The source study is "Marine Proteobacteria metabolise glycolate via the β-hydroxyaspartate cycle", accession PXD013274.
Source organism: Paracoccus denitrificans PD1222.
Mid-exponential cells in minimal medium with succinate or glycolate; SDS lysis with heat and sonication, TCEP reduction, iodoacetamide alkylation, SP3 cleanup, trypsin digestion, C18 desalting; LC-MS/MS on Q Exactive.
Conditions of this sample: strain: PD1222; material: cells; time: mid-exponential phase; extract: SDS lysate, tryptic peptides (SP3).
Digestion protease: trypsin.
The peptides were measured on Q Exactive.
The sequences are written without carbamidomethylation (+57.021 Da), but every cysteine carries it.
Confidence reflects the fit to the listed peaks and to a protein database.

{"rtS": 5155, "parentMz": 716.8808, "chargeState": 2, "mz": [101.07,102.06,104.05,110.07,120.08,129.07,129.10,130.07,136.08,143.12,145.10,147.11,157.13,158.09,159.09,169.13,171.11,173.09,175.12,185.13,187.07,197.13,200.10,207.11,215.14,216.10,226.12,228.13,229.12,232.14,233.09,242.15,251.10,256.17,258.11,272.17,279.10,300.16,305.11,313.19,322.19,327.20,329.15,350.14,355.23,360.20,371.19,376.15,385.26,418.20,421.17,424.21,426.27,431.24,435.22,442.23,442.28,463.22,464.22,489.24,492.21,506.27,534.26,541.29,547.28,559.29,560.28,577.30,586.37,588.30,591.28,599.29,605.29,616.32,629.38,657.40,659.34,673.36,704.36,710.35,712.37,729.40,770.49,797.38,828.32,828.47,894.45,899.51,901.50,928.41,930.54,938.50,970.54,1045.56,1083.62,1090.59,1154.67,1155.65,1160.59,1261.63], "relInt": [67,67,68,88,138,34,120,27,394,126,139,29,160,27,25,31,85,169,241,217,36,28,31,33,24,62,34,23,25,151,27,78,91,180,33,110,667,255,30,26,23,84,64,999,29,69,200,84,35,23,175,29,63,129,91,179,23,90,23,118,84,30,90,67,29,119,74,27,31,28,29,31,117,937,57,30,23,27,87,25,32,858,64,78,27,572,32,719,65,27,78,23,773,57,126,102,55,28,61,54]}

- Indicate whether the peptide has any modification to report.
  No modifications to list.

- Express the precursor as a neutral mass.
  The expression (m/z − 1.00728) × 2 evaluates to 1431.747 Da.

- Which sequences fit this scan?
  * YDALAAVLGQAQGR - 0.99

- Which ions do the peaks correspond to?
  y1: 175.12
y2: 232.14
y3: 360.20
y4: 431.24
y5: 559.29
y6: 616.32
y7: 729.40
y8: 828.47
y9: 899.51
y10: 970.54
y11: 1083.62
y12: 1154.67
b2: 279.10
b3: 350.14
b4: 463.22
b5: 534.26
b6: 605.29
b7: 704.36
y1-NH3: 158.09
y6-NH3: 599.29
y7-NH3: 712.37
a2: 251.10
a4: 435.22
a6: 577.30
internal AV-CO: 143.12
internal AL-CO: 157.13
internal AV: 171.11
internal AL: 185.13
internal DA: 187.07
internal QA: 200.10
internal AAV: 242.15
internal ALA: 256.17
internal DAL: 300.16
internal ALAA: 327.20
internal LAAV: 355.23
internal DALA: 371.19
immonium Q: 101.07
immonium Y: 136.08

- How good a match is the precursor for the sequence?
  theoretical_mz=716.8808; error=0.0 ppm.

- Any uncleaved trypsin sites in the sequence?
  It has none.

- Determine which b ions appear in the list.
  b2, b3, b4, b5, b6 and b7.